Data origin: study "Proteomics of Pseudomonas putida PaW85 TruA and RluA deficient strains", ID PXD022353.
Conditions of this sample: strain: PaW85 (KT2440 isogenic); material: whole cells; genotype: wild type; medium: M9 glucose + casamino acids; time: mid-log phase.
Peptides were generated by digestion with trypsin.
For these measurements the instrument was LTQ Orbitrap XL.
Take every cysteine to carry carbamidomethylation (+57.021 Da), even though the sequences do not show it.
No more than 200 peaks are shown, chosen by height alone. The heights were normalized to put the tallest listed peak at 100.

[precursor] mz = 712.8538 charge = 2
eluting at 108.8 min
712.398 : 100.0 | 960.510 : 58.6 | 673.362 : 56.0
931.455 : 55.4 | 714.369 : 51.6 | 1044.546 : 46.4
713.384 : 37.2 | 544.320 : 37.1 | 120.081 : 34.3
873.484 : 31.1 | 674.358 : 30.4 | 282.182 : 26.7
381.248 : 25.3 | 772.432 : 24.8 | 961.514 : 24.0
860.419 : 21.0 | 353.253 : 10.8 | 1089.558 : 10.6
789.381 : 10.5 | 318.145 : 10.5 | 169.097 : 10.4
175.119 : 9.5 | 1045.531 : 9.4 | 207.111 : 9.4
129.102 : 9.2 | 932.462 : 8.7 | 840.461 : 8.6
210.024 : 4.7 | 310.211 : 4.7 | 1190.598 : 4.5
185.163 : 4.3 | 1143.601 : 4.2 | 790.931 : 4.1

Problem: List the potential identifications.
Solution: FSTESTVEGLQAR
Estimated probability: 0.99

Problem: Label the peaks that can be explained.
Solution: imm(F) (120.081) | y1 (175.119) | a2 (207.111) | b3-H2O (318.145) | y5 (544.320) | y6 (673.362) | y7 (772.432) | y8 (873.484) | y9 (960.510) | y9 iso1 (961.514) | y10 (1089.558) | y11 (1190.598)
Probably co-isolated: APLVIAADGANSAVR (2+), giving b2 (169.097) | b3 (282.182) | b4 (381.248) | y7 (674.358) | y8 (789.381) | y9 (860.419) | y10 (931.455) | y11 (1044.546)